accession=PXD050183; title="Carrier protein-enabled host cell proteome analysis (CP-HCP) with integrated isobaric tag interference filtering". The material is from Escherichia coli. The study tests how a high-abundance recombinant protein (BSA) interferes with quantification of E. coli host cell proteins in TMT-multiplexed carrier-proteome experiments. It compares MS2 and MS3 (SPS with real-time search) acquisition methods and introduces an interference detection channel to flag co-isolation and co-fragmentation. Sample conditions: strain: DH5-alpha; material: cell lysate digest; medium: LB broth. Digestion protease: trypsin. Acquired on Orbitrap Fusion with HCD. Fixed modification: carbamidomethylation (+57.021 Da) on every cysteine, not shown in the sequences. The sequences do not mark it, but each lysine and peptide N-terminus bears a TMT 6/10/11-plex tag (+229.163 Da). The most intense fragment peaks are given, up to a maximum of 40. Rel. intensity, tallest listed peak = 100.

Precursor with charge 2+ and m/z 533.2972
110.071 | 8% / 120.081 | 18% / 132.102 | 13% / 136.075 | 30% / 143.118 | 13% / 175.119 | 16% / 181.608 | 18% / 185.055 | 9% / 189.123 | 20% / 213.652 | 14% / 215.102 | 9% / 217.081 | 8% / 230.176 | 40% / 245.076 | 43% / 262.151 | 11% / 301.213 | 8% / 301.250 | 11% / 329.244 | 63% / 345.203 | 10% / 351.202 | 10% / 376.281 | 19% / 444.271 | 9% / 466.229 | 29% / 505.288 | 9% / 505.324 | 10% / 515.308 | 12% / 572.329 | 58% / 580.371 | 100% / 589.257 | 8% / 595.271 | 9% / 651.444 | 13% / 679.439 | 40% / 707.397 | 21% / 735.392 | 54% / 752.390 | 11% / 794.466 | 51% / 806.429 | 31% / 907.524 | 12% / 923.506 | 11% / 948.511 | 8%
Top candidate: DVAGYAAGL
Probability correct: 99%
Alternative assignments: n/a
PTMs: only the fixed ones; Bonds covered: 8 of 8; Organism: Escherichia coli; Observed mass: 1064.580 Da; Order taken from the database: none
What each peak is:
m/z 132.102: y1
m/z 136.075: immonium Y
m/z 189.123: y2
m/z 345.203: b1
m/z 444.271: b2
m/z 515.308: b3
m/z 572.329: b4
m/z 707.397: a5
m/z 735.392: b5
m/z 806.429: b6